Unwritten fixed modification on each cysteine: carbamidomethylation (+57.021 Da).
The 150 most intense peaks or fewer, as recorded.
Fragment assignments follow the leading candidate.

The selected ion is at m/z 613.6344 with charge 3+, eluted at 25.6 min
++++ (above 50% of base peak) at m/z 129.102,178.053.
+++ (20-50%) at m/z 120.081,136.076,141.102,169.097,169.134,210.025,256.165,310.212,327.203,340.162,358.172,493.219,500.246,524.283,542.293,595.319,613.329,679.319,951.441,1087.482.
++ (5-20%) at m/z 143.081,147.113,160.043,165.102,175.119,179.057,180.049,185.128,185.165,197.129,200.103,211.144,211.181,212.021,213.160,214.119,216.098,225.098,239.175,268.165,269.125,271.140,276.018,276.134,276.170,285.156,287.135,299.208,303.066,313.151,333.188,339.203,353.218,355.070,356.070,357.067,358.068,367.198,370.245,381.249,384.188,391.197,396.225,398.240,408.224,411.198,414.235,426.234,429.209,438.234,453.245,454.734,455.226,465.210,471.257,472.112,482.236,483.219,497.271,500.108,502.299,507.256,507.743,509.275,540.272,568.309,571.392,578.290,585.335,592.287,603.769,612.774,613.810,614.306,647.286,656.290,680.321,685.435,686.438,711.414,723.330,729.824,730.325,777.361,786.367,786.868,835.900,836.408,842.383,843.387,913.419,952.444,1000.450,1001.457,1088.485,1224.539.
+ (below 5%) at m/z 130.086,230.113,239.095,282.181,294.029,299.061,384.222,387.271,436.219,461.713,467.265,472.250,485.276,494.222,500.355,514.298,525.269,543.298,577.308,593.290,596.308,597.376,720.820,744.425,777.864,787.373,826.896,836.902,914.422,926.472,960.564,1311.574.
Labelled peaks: y1 +R = 175.119, y3 +AS = 333.188, y4 +C = 493.219, y5 +V = 592.287, y6 +S = 679.319, y6++ = 340.162, y7 +Y = 842.383, y8 +A = 913.419, y9 +S = 1000.450, y10 +S = 1087.482, y11 +H = 1224.539, y12 +S = 1311.574, y12++ = 656.290, y13++ +F = 729.824, y14++ +I = 786.367, y15++ +V = 835.900, b2 +AP = 169.097, b3 +V = 268.165, b4 +I = 381.249, b9 = 926.472, y11-H2O++ = 603.769, y12-H2O++ = 647.286, y13-H2O++ = 720.820, y14-H2O++ = 777.361, y15-H2O++ = 826.896, b9-H2O++ = 454.734, a2 = 141.102, internal PVI = 310.212, immonium F = 120.081, immonium Y = 136.076, y4 isotope = 494.222, y5 isotope = 593.290, y6 isotope = 680.321, y13++ isotope = 730.325, y14-H2O++ isotope = 777.864, y14++ isotope = 786.868, y14++ 2nd isotope = 787.373, y15++ isotope = 836.408, y15++ 2nd isotope = 836.902, y7 isotope = 843.387, y8 isotope = 914.422, y9 isotope = 1001.457, y10 isotope = 1088.485
Interpretation: APVIFSHSSAYSVCASR, probability 0.99
PTMs: only the fixed ones | Elemental formula: C80H123N23O25S | Calculated monoisotopic mass: 1837.8781 Da | Precursor mass error: +1.8 ppm | Matched intensity: 30% | Cleavages seen: 14 of 16 | From protein: Dipeptidase 1 (DPEP1, P16444) | Position in protein: 229-245 | Measured neutral mass: 1837.881 Da | Order taken from the database: A1-P2, A15-S16

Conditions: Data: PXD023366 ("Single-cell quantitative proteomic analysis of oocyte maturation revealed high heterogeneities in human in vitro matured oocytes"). Sample from Homo sapiens. Experimental condition: material: oocyte (single cell); time: germinal vesicle stage; treatment: none (immature). Peptides were produced with trypsin as the protease. The instrument was Q Exactive HF, and the fragmentation method was HCD.